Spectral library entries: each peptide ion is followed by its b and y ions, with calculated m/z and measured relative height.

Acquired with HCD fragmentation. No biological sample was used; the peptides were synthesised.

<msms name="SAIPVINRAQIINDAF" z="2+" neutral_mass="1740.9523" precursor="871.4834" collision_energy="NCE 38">
<mz>159.076 166.086 237.123 272.160 352.150 369.213 466.193 468.282 579.277 581.366 695.409 851.510 922.547 1047.558 1050.605 1161.601 1163.690 1274.685 1276.774 1373.754 1390.817 1470.806 1505.844</mz>
<int>0.83 0.73 0.32 0.27 0.05 0.11 0.04 0.10 0.02 0.06 0.02 0.16 0.09 0.08 0.33 0.23 0.28 0.27 0.12 0.13 0.06 1.00 0.06</int>
<ann>"b2" "y1" "y2" "b3" "y3" "b4" "y4" "b5" "y5" "b6" "b7" "b8" "b9" "y9" "b10" "y10" "b11" "y11" "b12" "y12" "b13" "y13" "b14"</ann>
</msms>

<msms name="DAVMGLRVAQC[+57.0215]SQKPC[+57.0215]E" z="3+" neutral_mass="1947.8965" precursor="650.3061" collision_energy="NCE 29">
<mz>148.060 187.071 286.140 308.091 405.144 417.180 454.684 521.279 533.239 681.816 738.358 743.387 748.329 766.869 832.389 842.455 881.923 901.429 908.360 913.492 1041.551</mz>
<int>0.47 0.48 0.49 0.07 0.63 0.03 0.02 0.03 0.11 0.05 0.07 0.03 0.07 0.68 1.00 0.05 0.21 0.04 0.06 0.04 0.05</int>
<ann>"y1" "b2" "b3" "y2" "y3" "b4" "y7++" "b10++" "y4" "y11++" "y12++" "b7" "y6" "y13++" "y14++" "b8" "y15++" "b16++" "y7" "b9" "b10"</ann>
</msms>

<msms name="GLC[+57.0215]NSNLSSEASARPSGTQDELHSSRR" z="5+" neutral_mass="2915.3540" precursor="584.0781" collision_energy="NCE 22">
<mz>171.113 175.119 321.675 331.143 378.217 410.206 442.738 445.186 532.218 542.608 564.281 566.287 595.298 614.805 618.977 643.316 646.261 661.991 691.002 720.013 735.358 757.707 759.345 795.722 824.732 846.377</mz>
<int>0.06 0.01 0.01 0.05 0.01 0.01 0.02 0.02 0.02 0.01 0.01 0.07 0.32 0.01 0.61 0.04 0.19 0.34 1.00 0.78 0.01 0.07 0.08 0.01 0.01 0.02</int>
<ann>"b2" "y1" "y5++" "b3" "y6++" "y10+++" "y7++" "b4" "b5" "y14+++" "y9++" "y15+++" "y16+++" "y10++" "y17+++" "y11++" "b6" "y18+++" "y19+++" "y20+++" "y13++" "y21+++" "b7" "y22+++" "y23+++" "b8"</ann>
</msms>

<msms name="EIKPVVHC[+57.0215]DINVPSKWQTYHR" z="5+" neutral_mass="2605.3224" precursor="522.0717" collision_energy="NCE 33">
<mz>156.593 175.119 243.134 312.178 371.229 401.540 445.717 475.241 482.258 509.764 510.272 530.277 539.771 553.281 576.289 596.313 601.807 651.341 653.335 702.869 704.347 803.477 890.427 1018.522 1105.554 1202.607</mz>
<int>0.01 0.15 0.03 0.10 0.01 0.21 0.04 0.15 0.02 0.18 0.10 0.01 0.22 0.23 0.17 0.14 1.00 0.02 0.18 0.01 0.18 0.01 0.28 0.03 0.04 0.01</int>
<ann>"y2++" "y1" "b2" "y2" "b3" "y9+++" "y6++" "y3" "b8++" "y7++" "y12+++" "b14+++" "b9++" "y8++" "y4" "b10++" "y9++" "y10++" "b11++" "b12++" "y5" "b7" "y6" "y7" "y8" "y9"</ann>
</msms>

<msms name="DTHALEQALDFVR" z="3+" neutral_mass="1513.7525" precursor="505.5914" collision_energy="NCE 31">
<mz>175.119 211.132 217.082 268.645 274.187 325.187 334.156 354.141 398.185 421.256 425.178 433.704 536.283 538.262 621.293 649.367 667.305 720.404 795.363 866.400 1094.511</mz>
<int>0.11 0.01 0.01 0.01 0.07 0.03 0.06 0.10 0.07 0.43 0.29 0.05 1.00 0.25 0.01 0.51 0.28 0.28 0.21 0.20 0.01</int>
<ann>"y1" "y3++" "b2" "y4++" "y2" "y5++" "b6++" "b3" "b7++" "y3" "b4" "b8++" "y4" "b5" "b11++" "y5" "b6" "y6" "b7" "b8" "b10"</ann>
</msms>

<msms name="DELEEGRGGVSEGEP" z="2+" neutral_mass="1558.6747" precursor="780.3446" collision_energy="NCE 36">
<mz>116.071 245.077 358.161 487.203 829.369 943.412 944.443 1042.480 1073.486 1129.512 1202.528 1258.555 1315.576 1444.619</mz>
<int>1.00 0.45 0.09 0.03 0.20 0.07 0.09 0.08 0.07 0.05 0.04 0.06 0.08 0.10</int>
<ann>"y1" "b2" "b3" "b4" "b7" "b9" "y10" "b10" "y11" "b11" "y12" "b12" "b13" "b14"</ann>
</msms>

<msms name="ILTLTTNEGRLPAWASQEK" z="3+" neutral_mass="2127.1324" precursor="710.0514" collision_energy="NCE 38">
<mz>147.113 227.175 276.155 328.223 404.214 491.246 562.283 621.833 748.362 793.900 844.424 916.452 1242.659</mz>
<int>0.66 1.00 0.34 0.61 0.07 0.62 0.25 0.09 0.20 0.27 0.42 0.25 0.11</int>
<ann>"y1" "b2" "y2" "b3" "y3" "y4" "y5" "y11++" "y6" "y14++" "y15++" "y8" "y11"</ann>
</msms>

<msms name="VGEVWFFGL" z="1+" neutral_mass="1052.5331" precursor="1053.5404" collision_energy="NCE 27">
<mz>286.140 336.192 385.208 483.260 571.287 669.340 718.356 865.424 922.446</mz>
<int>0.63 0.38 0.48 0.14 0.64 0.34 1.00 0.53 0.14</int>
<ann>"b3" "y3" "b4" "y4" "b5" "y5" "b6" "b7" "b8"</ann>
</msms>